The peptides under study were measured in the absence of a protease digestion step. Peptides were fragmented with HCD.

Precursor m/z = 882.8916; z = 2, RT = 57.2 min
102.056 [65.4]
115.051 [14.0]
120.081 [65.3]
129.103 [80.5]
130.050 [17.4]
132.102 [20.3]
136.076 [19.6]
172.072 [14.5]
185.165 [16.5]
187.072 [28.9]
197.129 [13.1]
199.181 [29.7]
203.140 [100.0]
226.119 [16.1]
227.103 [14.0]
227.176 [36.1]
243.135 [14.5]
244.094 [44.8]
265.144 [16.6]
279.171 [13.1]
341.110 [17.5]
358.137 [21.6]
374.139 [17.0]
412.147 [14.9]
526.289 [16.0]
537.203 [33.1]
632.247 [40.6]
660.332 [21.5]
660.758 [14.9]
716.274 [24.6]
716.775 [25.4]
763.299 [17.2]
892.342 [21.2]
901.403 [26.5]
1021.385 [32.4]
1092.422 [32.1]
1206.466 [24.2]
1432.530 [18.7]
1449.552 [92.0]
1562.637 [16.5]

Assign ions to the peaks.
203.140 = y2, 1449.552 = b13, 102.056 = immonium E, 244.094 = int(GGE), 537.203 = b4, 1021.385 = b8, 1092.422 = b9, 1206.466 = b10, 358.137 = int(NGGE), 892.342 = b7, 136.076 = immonium Y, 1432.530 = b13-NH3, 763.299 = b6, 374.139 = int(PM[+15.9949]E), 1562.637 = b14

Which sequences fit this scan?
YPM[+15.9949]EPEEEANGGEILA
ID confidence: 99%

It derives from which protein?
Proenkephalin-A (Penk, P22005), residues 118 to 133.